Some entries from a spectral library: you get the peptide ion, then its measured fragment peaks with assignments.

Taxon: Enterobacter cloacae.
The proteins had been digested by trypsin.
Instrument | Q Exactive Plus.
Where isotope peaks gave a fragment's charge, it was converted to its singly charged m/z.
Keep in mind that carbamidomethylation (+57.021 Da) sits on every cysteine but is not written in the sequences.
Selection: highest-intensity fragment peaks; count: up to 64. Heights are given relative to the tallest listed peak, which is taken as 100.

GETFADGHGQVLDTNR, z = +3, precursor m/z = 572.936
1530.738|21 = y14
1429.687|42 = y13
1411.676|7 = y13-H2O
1282.619|69 = y12
1264.607|19 = y12-H2O
1211.582|24 = y11
1193.559|7
1096.556|24 = y10
1061.517|13
1039.537|23 = y9
940.422|14
902.473|53 = y8
871.392|9
853.383|17
845.449|9 = y7
829.375|9
811.361|25
810.360|10
754.338|12
736.327|7
717.394|18 = y6
684.314|33
683.309|8
666.303|55
665.303|13
649.295|27
648.293|17
647.294|10
629.276|9
622.282|13
618.324|32 = y5
583.266|18
566.253|15
565.257|8
555.329|27
505.238|22 = y4
481.218|26
463.208|24
410.180|24
390.212|27 = y3
342.215|11
323.149|26 = internal-HGQ
305.137|10
288.134|7
285.157|10 = internal-GQV
273.119|38
270.108|9 = b3-H2O
260.141|15
221.129|25
214.118|7
187.088|19
187.072|27 = b2
186.088|28
175.120|27 = y1
162.088|9
159.092|100
159.077|29 = a2
158.093|7 = y1-NH3
145.061|42
141.066|21
132.081|12
130.066|96
129.066|17
120.081|16 = F immonium
How sure: 0.99

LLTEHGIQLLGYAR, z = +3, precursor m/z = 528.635
1794.880|4
1697.832|7
1470.817|16 = y13
1413.641|4
1357.726|26 = y12
1127.633|47 = y10
1005.571|15 = b9
990.575|36 = y9
942.498|7
942.490|50
933.555|8 = y8
900.466|8
892.488|47 = b8
874.480|12 = b8-H2O
845.445|24
820.471|19 = y7
803.440|5 = y7-NH3
781.451|4
779.405|17
764.436|11 = b7
757.443|8
732.365|7
730.351|7
716.396|8
692.410|34 = y6
666.322|11
659.315|9
651.343|15 = b6
650.323|7
579.326|51 = y5
551.257|12
546.290|5
538.262|7
512.322|10
496.251|14
466.242|100 = y4
449.215|6 = y4-NH3
425.179|7 = internal-TEHG
409.220|9 = y3
404.189|5
368.157|7 = internal-TEH
333.189|7
286.152|5
268.165|6
246.157|6 = y2
229.131|6 = y2-NH3
227.175|13 = b2
213.160|12
199.181|40 = a2
199.108|5
195.088|5 = internal-HG
185.165|24
175.119|26 = y1
171.113|6 = internal-GI
158.093|5 = y1-NH3
155.082|5
147.113|7
143.118|4 = internal-GI-CO
136.076|21 = Y immonium
130.087|5
129.102|10
127.087|7
120.081|16
110.072|28 = H immonium
How sure: 0.99